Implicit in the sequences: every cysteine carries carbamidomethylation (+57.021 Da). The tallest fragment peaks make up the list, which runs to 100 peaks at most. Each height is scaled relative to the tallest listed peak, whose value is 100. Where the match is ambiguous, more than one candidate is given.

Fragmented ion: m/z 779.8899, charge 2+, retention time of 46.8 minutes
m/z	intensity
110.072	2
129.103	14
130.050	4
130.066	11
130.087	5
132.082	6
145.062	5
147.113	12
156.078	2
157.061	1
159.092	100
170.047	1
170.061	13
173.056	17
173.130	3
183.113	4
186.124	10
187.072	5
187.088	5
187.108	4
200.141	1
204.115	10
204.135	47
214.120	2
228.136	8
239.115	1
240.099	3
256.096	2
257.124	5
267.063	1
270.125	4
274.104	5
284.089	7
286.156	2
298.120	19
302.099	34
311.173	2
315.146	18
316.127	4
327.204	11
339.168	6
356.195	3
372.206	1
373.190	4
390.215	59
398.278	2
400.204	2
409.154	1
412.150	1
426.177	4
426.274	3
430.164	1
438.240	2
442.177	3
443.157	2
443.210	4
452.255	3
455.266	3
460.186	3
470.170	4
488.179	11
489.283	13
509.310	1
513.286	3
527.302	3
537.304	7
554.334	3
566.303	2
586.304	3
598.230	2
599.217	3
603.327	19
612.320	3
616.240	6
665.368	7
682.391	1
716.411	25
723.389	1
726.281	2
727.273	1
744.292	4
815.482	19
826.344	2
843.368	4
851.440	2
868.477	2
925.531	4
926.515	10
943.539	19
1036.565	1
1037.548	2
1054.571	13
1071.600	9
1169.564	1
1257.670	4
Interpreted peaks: y1-18 129.103 | y1-17 130.087 | a2 145.062 | y1 147.113 | Imm-W 159.092 | b2 173.056 | y2-18 186.124 | internal GE 187.072 | y2-17 187.108 | internal QV-28 200.141 | y2 204.135 | internal NV 214.120 | internal QV 228.136 | internal QQ 257.124 | a3 274.104 | b3-18 284.089 | internal VW 286.156 | b3 302.099 | internal WQ 315.146 | internal VLN 327.204 | internal QQV 356.195 | y3-18 372.206 | y3-17 373.190 | y3 390.215 | internal VLNV 426.274 | internal QVLN 455.266 | a4 460.186 | b4-18 470.170 | b4 488.179 | y4 489.283 | internal LNVW 513.286 | y5-17 586.304 | b5-18 598.230 | b5-17 599.217 | y5 603.327 | b5 616.240 | y6 716.411 | b6-18 726.281 | b6-17 727.273 | b6 744.292 | y7 815.482 | b7-17 826.344 | b7 843.368 | y8-17 926.515 | y8 943.539 | y9-17 1054.571 | y9 1071.600 | b10 1169.564 | y10 1257.670
Top hit: DGEWQQVLNVWGK
Conf.: confident, 99%
Could also be: nothing close
PTMs: none
Molecular formula: C71H103N19O21
Theoretical neutral mass: 1557.7576 Da
Intensity explained: 77%
Cleavages seen: 11 of 12
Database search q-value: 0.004
Taxon: Equus caballus
Order not fixed by the main ion series: D1-G2

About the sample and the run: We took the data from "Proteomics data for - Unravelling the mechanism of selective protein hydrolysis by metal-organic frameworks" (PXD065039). The sample material stems from Bos taurus. Experimental condition: material: purified myoglobin; treatment: UiO-66 hydrolysis. The protein sample was treated with trypsin for digestion. Mass spectrometer used: Q Exactive HF.